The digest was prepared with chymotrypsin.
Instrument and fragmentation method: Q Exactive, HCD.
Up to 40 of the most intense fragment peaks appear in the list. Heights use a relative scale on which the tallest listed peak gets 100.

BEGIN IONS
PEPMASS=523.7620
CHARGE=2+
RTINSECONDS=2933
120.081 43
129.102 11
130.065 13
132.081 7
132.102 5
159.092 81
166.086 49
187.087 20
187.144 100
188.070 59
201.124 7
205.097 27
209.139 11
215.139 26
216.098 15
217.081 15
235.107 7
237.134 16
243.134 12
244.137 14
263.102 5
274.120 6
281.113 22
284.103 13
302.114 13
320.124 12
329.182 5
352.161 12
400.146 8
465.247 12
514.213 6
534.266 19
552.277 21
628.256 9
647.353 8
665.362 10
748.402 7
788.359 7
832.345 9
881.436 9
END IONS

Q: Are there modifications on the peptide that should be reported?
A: No modification to report.

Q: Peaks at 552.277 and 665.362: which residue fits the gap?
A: The difference is 113.085, which corresponds to leucine or isoleucine (L/I), residue mass 113.084.

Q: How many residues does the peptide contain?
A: Residues: 9.

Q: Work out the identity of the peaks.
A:
m/z 166.086: y1
m/z 281.113: y2
m/z 237.134: b2
m/z 352.161: b3
m/z 465.247: b4
m/z 552.277: b5
m/z 665.362: b6
m/z 881.436: b8
m/z 263.102: y2-H2O
m/z 534.266: b5-H2O
m/z 647.353: b6-H2O
m/z 748.402: b7-H2O
m/z 209.139: a2
m/z 120.081: immonium F

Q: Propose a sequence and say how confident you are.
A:
1) HVDISLTDF - 0.99

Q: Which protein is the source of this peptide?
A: Lysine--tRNA ligase (KARS1, Q15046), residues 100 to 108.

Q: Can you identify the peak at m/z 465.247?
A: The signal at m/z 465.247 is annotated b4: the first 4 residues (HVDI), charge 1+.

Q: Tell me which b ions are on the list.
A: b2, b3, b4, b5, b6 and b8.